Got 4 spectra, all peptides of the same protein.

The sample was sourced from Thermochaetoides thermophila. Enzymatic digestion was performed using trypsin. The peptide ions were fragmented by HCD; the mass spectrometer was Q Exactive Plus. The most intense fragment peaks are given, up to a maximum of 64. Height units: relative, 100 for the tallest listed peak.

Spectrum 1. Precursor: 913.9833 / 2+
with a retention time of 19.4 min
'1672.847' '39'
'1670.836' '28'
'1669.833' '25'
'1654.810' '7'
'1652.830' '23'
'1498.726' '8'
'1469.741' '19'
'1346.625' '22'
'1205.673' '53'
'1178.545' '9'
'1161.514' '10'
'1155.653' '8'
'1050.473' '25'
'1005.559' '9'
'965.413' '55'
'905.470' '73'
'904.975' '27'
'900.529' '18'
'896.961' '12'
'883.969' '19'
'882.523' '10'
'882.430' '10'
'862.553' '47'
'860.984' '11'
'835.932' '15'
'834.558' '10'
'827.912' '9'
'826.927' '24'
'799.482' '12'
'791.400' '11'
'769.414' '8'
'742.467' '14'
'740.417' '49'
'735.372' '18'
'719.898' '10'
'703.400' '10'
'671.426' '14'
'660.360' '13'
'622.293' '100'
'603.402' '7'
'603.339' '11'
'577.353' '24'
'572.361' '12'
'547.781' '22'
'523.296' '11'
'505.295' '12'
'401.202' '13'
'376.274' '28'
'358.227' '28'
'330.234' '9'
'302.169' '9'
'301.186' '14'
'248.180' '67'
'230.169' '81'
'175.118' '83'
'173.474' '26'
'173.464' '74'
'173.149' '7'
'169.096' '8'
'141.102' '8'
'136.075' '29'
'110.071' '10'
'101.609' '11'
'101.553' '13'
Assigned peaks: y1 175.118, y5 622.293, y8 965.413, y10 1469.741, y10++ 735.372, b1 358.227, b2 505.295, b3 862.553, b6 1205.673, b6++ 603.339, b7++ 660.360, b9++ 769.414, b10++ 826.927, a1 330.234, a3 834.558, parent-H2O++ 904.975, parent-NH3++ 905.470, intact tag 230.169
Match: [TMT6plex]-QFK[TMT6plex]PMDNFADR
Conf.: 99%

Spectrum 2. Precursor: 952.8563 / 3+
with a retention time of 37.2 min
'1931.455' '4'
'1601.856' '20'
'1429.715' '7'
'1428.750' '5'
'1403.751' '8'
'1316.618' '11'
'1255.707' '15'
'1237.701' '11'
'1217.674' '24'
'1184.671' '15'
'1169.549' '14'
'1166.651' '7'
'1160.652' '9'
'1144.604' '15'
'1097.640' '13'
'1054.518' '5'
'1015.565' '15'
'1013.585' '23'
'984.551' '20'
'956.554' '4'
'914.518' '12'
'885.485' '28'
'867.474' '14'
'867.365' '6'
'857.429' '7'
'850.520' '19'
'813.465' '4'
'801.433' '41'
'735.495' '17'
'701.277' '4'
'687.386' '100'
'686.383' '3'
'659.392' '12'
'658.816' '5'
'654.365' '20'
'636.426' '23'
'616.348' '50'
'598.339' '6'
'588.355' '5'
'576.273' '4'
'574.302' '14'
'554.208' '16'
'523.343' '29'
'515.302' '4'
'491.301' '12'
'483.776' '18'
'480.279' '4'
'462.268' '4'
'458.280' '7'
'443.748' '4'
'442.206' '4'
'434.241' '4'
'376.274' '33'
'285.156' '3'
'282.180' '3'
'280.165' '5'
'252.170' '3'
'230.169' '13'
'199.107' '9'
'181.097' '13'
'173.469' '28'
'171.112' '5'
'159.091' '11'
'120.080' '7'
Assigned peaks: y1 376.274, y2 523.343, y3 636.426, y4 735.495, y5 850.520, y6 1013.585, y7 1160.652, y8 1217.674, y9 1403.751, y11 1601.856, y11++ 801.433, b4 574.302, b5 687.386, b7 885.485, b8 984.551, b9 1097.640, b10 1184.671, b11 1255.707, b7-H2O 867.474, b10-H2O 1166.651, b11-H2O 1237.701, a5 659.392, a8 956.554, int(GI) 171.112, int(PT-H2O) 181.097, int(PT) 199.107, int(PTWG) 442.206, F immonium 120.080, W immonium 159.091, intact tag 230.169
Match: [TMT6plex]-GETGIPTVLSAPTWGFYDVLFK[TMT6plex]
Conf.: 99%

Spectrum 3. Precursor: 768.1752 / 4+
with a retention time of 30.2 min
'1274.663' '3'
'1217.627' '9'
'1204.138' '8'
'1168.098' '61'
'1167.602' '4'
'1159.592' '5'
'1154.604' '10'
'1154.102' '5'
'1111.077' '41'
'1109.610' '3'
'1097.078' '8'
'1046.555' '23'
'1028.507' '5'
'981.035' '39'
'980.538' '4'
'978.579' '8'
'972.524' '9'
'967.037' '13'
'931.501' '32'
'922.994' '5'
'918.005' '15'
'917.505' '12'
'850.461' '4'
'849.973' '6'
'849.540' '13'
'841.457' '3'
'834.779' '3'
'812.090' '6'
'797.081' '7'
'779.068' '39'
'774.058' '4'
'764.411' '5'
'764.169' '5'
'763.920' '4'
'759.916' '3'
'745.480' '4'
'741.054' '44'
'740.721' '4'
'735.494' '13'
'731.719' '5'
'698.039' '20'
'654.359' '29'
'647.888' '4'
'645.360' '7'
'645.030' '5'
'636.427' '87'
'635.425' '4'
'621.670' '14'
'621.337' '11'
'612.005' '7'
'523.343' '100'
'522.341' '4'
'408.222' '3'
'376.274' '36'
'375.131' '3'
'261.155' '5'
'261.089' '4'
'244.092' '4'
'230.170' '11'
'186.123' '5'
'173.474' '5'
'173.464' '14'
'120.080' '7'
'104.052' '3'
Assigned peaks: y1 376.274, y2 523.343, y3 636.427, y4 735.494, y5 849.540, y6 978.579, y7 1109.610, b6++ 647.888, b10++ 849.973, b11++ 931.501, b11+++ 621.337, b12++ 981.035, b12+++ 654.359, b13++ 1046.555, b13+++ 698.039, b14++ 1111.077, b14+++ 741.054, b15++ 1168.098, b15+++ 779.068, b16++ 1217.627, b16+++ 812.090, b10-NH3++ 841.457, b11-NH3++ 922.994, b12-NH3++ 972.524, b15-NH3++ 1159.592, parent-NH3++++ 763.920, int(EN) 244.092, int(ME) 261.089, int(MEN) 375.131, M immonium 104.052, F immonium 120.080, intact tag 230.170, b11+++ isotope 621.670, parent-NH3++++ isotope 764.169
Match: [TMT6plex]-K[TMT6plex]FEFQRPYGSYVMENVLFK[TMT6plex]
Conf.: 99%

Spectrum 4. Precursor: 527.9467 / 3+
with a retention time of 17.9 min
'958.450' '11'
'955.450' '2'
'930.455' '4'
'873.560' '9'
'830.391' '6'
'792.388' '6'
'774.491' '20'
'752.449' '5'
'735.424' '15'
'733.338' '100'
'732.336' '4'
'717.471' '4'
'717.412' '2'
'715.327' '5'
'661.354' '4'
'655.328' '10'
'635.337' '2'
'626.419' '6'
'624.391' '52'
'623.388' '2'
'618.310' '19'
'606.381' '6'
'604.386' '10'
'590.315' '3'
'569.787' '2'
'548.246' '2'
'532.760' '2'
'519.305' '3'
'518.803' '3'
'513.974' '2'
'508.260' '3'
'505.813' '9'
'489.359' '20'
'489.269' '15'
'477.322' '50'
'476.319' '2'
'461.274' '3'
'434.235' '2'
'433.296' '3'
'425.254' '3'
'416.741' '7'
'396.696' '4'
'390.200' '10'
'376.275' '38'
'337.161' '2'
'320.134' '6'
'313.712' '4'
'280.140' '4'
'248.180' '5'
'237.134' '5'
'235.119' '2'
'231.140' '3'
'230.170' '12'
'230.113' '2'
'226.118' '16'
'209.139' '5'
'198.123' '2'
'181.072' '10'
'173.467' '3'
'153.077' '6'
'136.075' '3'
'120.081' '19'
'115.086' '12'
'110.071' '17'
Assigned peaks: y1 376.275, y2 477.322, y3 624.391, y4 752.449, y5++ 425.254, b1 390.200, b2 489.269, b3 618.310, b4 733.338, b5 830.391, b6 958.450, y3-H2O 606.381, y4-NH3 735.424, y5-NH3++ 416.741, b4-H2O 715.327, a2 461.274, a3 590.315, a6 930.455, int(PQ-CO) 198.123, int(PQ) 226.118, F immonium 120.081, intact tag 230.170
Match: [TMT6plex]-C[Carbamidomethyl]VEDPQFTK[TMT6plex]
Conf.: 99%

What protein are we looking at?
2-methylcitrate dehydratase-like protein (CTHT_0013170, G0S1D1, Chaetomium thermophilum).

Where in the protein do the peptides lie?
GETGIPTVLSAPTWGFYDVLFK (315-336), KFEFQRPYGSYVMENVLFK (339-357), QFKPMDNFADR (408-418), CVEDPQFTK (461-469).

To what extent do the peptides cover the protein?
11% (61 of 566 residues).